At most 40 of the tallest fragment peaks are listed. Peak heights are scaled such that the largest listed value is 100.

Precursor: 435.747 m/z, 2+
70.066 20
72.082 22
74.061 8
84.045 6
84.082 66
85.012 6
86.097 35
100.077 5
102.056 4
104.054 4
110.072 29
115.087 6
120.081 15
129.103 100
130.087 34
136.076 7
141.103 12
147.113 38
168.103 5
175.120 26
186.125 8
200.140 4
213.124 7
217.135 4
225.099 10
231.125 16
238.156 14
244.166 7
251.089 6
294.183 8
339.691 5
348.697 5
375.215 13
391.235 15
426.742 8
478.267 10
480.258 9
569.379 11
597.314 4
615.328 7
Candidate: (+27.99)-VKHSPFK (confidence 0.80) or VK(+27.99)HSPFK (confidence 0.10)
Localization is not certain.
Measured neutral mass: 869.479 Da
Fragment ions (top candidate): {"70.066": "imm P", "72.082": "imm V", "84.082": "imm K-NH3", "100.077": "a1", "110.072": "imm H", "120.081": "imm F", "129.103": "y1-H2O", "130.087": "y1-NH3", "147.113": "y1", "225.099": "internal-HS", "231.125": "y4-NH3^2", "238.156": "b2-H2O", "294.183": "y2", "375.215": "b3-H2O", "391.235": "y3", "426.742": "precursor-H2O^2", "478.267": "y4", "480.258": "b4", "597.314": "y5-H2O", "615.328": "y5"}

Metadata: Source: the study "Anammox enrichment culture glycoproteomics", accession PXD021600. Species listed for the study: Candidatus Kuenenia stuttgartensis and Candidatus Brocadia sapporoensis. Recorded for this sample: material: enrichment culture biomass. The proteins underwent trypsin digestion. These are HCD spectra acquired on Q Exactive.